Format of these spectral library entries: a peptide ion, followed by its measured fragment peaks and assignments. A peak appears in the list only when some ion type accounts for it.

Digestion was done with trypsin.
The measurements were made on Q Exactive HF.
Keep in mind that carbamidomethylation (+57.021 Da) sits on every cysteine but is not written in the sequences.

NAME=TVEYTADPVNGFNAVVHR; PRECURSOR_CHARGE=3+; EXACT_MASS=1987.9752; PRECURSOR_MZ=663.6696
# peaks
173.129=1000 a2
175.120=187 y1
201.124=341 b2
288.119=106 internal-TAD
311.172=61 internal-PVN
312.181=120 y2
330.168=93 b3
411.247=115 y3
510.314=59 y4
548.285=90 y10-NH3^2
581.353=64 y5
605.331=115 y11^2
695.402=102 y6
842.472=48 y7
899.487=132 y8
900.489=135 y8 13C
1013.529=192 y9
1014.534=238 y9 13C
1209.651=146 y11
Confidence in the match: confident, 99%